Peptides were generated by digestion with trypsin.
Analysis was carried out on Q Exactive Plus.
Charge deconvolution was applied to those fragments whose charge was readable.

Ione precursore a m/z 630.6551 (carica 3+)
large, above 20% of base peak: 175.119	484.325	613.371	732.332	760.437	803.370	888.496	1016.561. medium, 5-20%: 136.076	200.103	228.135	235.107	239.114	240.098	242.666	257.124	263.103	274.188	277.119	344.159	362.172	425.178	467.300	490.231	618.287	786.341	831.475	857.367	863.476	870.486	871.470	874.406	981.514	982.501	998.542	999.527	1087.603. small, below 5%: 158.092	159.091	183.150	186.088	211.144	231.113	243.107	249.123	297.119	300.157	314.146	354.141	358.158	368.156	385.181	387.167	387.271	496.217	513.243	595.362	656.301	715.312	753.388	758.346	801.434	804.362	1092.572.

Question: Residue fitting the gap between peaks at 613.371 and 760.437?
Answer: That is a gap of 147.066, so it matches phenylalanine (F) (residue mass 147.068).

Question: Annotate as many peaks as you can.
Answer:
| m/z | ion |
|---|---|
| 175.12 | y1 |
| 274.19 | y2 |
| 387.27 | y3 |
| 484.33 | y4 |
| 242.67 | y4(2+) |
| 613.37 | y5 |
| 760.44 | y6 |
| 888.50 | y7 |
| 1016.56 | y8 |
| 263.10 | b2 |
| 362.17 | b3 |
| 490.23 | b4 |
| 618.29 | b5 |
| 732.33 | b6 |
| 803.37 | b7 |
| 874.41 | b8 |
| 158.09 | y1-NH3 |
| 467.30 | y4-NH3 |
| 595.36 | y5-H2O |
| 870.49 | y7-H2O |
| 871.47 | y7-NH3 |
| 998.54 | y8-H2O |
| 999.53 | y8-NH3 |
| 344.16 | b3-H2O |
| 715.31 | b6-NH3 |
| 786.34 | b7-NH3 |
| 235.11 | a2 |
| 183.15 | internal-PI-CO |
| 186.09 | internal-NA |
| 200.10 | internal-AQ |
| 211.14 | internal-PI |
| 228.14 | internal-VQ |
| 243.11 | internal-QN |
| 249.12 | internal-FE-CO |
| 257.12 | internal-QQ |
| 277.12 | internal-FE |
| 314.15 | internal-QNA |
| 385.18 | internal-QNAA |
| 804.36 | b7 iso1 |

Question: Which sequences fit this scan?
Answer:
1. FDVQQNAAQQFEPIVR - high

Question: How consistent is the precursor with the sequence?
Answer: The calculated m/z is 630.6550, so the error is +0.2 ppm.

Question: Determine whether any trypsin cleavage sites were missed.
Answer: Zero missed sites.

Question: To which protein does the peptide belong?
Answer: DNA gyrase subunit B (gyrB, A0A4Q2E7T0), residues 649 to 664.